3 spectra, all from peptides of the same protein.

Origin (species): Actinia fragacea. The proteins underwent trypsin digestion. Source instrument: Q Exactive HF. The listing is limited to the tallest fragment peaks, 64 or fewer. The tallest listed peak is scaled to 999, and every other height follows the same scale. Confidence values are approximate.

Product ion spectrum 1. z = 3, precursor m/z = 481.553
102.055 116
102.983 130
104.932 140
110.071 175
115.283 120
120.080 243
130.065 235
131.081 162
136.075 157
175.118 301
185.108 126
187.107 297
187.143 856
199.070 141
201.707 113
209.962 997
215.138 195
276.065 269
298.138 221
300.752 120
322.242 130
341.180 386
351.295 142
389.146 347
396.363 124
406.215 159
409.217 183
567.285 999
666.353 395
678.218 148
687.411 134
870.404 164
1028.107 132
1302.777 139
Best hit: DC(cam)LC(cam)EVVSAYAR
Match confidence: confident
Interpreted peaks: y1 = 175.12, y3 = 409.22, y5 = 567.29, y6 = 666.35, b2 = 276.07, b3 = 389.15, b5 = 678.22, Imm-E = 102.06, Imm-Y = 136.08

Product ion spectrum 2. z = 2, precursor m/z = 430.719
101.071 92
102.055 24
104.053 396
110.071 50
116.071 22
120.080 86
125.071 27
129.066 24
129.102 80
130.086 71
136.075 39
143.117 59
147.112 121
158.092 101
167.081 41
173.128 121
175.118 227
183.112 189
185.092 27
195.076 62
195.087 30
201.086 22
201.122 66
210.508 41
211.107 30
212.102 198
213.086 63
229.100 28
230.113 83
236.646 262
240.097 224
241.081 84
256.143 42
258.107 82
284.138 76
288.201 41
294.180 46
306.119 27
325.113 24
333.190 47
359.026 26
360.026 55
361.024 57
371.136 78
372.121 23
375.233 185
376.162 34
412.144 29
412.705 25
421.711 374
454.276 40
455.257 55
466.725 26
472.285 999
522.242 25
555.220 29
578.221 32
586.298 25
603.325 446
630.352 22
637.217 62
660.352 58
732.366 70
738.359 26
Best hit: QEMPSIR
Match confidence: confident
Interpreted peaks: y1 = 175.12, y2 = 288.20, y3 = 375.23, y4 = 472.29, y4(2+) = 236.65, y5 = 603.33, y6 = 732.37, b2 = 258.11, y1-17 = 158.09, y4-18 = 454.28, y4-17 = 455.26, y5-17 = 586.30, b2-18 = 240.10, b2-17 = 241.08, b3-18 = 371.14, b3-17 = 372.12, b5-18 = 555.22, a1 = 101.07, a2 = 230.11, precursor-18(2+) = 421.71, int. PS-18 = 167.08, int. SI-28 = 173.13, int. SI-18 = 183.11, int. PS = 185.09, int. SI = 201.12, int. MP = 229.10, Imm-E = 102.06, Imm-M = 104.05

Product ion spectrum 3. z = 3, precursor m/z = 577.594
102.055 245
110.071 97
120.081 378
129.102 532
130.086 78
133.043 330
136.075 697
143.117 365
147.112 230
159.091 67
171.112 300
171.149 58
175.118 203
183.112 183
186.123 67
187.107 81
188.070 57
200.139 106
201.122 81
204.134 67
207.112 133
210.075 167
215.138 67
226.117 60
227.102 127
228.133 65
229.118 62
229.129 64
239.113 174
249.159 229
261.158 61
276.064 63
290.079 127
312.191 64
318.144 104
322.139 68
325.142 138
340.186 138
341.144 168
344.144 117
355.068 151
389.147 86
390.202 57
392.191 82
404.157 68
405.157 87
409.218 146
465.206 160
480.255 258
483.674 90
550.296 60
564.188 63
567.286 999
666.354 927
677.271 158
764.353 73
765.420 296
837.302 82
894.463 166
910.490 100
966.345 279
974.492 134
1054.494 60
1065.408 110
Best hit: C(cam)KDC(cam)LC(cam)EVVSAYAR
Match confidence: confident
Interpreted peaks: y1 = 175.12, y3 = 409.22, y4 = 480.26, y5 = 567.29, y6 = 666.35, y7 = 765.42, y8 = 894.46, y9 = 1054.49, b3 = 404.16, b4 = 564.19, b5 = 677.27, b6 = 837.30, b7 = 966.35, b7(2+) = 483.67, b8 = 1065.41, y2-17 = 229.13, y3-17 = 392.19, a1 = 133.04, int. VS = 187.11, int. EV-28 = 201.12, int. EV = 229.12, int. DC(cam) = 276.06, int. C(cam)E = 290.08, int. SAY = 322.14, int. DC(cam)L = 389.15, Imm-E = 102.06, Imm-Y = 136.08

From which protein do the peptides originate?
Mucin-5AC-like (LOC116293413, A0A6P8HLS4, Actinia tenebrosa).